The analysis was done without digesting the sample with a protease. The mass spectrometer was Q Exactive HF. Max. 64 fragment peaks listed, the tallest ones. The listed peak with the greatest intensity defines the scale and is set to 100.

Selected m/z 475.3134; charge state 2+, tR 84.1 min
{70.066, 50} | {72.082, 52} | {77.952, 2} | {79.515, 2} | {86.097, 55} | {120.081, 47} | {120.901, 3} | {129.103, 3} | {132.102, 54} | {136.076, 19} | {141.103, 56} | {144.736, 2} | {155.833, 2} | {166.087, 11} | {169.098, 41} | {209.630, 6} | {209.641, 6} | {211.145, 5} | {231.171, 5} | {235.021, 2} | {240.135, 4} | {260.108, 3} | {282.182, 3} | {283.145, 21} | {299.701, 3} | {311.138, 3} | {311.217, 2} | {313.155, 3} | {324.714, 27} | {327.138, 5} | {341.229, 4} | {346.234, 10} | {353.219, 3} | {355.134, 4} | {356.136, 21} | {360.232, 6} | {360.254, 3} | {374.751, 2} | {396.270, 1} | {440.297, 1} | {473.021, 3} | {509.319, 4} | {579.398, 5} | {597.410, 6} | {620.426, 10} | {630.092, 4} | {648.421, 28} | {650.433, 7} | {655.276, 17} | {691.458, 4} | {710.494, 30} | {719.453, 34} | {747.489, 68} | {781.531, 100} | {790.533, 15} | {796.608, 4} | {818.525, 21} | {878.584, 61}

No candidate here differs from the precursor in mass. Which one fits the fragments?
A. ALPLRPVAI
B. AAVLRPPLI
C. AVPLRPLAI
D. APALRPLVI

Chosen: D (APALRPLVI). Matched b and y ions per candidate: 7 for A, 4 for B, 4 for C and 13 for D.

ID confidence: 85%
Next best: PAALRPLVL (10%)
Peaks accounted for (first sequence):
781.531: y7+
878.584: y8+
141.103: a2+
86.097: imm L/I
132.102: y1+
72.082: imm V
70.066: imm P
169.098: b2+
719.453: b7+
710.494: y6+
648.421: PALRPL internal
818.525: b8+
790.533: a8+
360.232: b7++
597.410: y5+
211.145: PL internal
231.171: y2+
691.458: a7+
509.319: b5+
240.135: b3+
341.229: ALR internal
282.182: PAL internal
353.219: b4+